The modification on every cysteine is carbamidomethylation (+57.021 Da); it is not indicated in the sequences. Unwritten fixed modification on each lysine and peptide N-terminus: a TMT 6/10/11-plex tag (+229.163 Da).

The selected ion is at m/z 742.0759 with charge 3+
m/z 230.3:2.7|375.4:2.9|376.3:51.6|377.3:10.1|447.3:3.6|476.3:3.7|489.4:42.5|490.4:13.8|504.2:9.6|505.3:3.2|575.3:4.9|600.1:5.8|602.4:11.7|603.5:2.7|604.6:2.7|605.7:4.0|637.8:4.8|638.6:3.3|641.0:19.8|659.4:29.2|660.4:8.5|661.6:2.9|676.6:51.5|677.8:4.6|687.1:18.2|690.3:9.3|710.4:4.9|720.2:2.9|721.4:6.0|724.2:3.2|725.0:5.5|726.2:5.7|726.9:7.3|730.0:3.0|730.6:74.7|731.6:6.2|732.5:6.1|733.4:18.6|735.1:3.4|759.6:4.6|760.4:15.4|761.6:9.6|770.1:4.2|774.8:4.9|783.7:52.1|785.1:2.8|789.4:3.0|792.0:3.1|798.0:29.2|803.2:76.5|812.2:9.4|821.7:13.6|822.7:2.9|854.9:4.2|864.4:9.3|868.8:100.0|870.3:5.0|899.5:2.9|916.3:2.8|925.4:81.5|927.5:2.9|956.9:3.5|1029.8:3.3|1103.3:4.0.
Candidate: TAQEEYEEAALTGILK (0.90)
Elemental formula: C93[13C]8H164N20[15N]2O33
Monoisotopic mass: 2223.2040 Da
Precursor mass error: +0.8 ppm
Bonds covered: 5 of 15
Taxon: Paratrimastix pyriformis
Neutral mass: 2223.206 Da
Matched peaks:
  376.3 y1
  377.3 y1 iso1
  489.4 y2
  490.4 y2 iso1
  602.4 y3
  603.5 y3 iso1
  641.0 b9++
  659.4 y4 or b4
  676.6 b10++
  760.4 y5 or a5
  783.7 y12++ or b12++
  803.2 b13-H2O++
  812.2 b13++
  868.8 b14++
  925.4 b15++

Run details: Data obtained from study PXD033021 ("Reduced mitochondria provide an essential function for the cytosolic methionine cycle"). The sample was sourced from Paratrimastix pyriformis. Conditions of this sample: material: cells; tmt channels: differential centrifugation subcellular fractions (LOPIT). The protease here was trypsin. Run on Orbitrap Fusion, fragmented with CID. The fragment scans are low resolution (about ±0.5 m/z).